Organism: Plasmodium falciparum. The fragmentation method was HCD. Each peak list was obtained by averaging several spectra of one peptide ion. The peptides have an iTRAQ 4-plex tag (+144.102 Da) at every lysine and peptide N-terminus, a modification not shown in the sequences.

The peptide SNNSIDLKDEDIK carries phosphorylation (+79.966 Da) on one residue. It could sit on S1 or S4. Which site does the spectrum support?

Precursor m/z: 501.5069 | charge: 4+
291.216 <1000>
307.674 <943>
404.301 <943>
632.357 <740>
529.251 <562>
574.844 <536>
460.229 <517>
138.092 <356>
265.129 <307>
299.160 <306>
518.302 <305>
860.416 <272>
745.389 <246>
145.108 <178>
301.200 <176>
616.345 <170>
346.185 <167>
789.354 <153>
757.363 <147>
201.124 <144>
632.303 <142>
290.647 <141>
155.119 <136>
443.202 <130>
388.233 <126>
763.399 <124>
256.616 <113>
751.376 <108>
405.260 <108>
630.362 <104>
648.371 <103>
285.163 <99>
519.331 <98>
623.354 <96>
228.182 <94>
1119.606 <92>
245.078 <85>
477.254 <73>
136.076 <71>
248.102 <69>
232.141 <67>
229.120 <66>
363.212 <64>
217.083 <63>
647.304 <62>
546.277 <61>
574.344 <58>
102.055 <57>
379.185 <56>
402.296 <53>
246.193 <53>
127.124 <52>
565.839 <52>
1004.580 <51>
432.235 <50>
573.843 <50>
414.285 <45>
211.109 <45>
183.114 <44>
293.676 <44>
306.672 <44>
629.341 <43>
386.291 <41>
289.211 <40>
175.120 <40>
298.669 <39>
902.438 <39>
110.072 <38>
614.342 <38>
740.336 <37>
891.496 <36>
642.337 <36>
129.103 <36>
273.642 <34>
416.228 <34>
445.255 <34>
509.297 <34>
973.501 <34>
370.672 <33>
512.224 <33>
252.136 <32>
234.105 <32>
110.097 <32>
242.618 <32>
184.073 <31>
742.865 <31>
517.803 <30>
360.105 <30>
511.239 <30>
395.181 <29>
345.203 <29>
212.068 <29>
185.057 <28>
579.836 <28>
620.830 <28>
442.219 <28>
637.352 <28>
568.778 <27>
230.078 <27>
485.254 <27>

Take b1 at 232.141, b2 at 346.185 and b3 at 460.229: this evidence fits S4 and not S1. The residue carrying it is S4: SNNS(ph)IDLKDEDIK.

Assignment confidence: 0.99
Assigned peaks:
291.216	y1
404.301	y2
632.357	y8 2+
529.251	b4-H3PO4
574.844	y7 2+
460.229	b3
518.302	y6 2+
745.389	y5-H2O
145.108	tag ion
616.345	int(DLKD)
346.185	b2
757.363	b6-H3PO4
201.124	int(ID-CO)
632.303	int(KDED)
443.202	b3-NH3
388.233	int(KD)
763.399	y5
751.376	b11-H3PO4 2+
630.362	y4-H2O
648.371	y4
519.331	y3
623.354	y8-H2O 2+
245.078	int(DE)
232.141	b1
229.120	int(ID)
217.083	int(DE-CO)
102.055	E immonium
565.839	y7-H2O 2+
432.235	a3
629.341	b9-H3PO4 2+
386.291	y2-H2O
642.337	b5-H3PO4
509.297	y6-H2O 2+
360.105	int(DED)
442.219	b3-H2O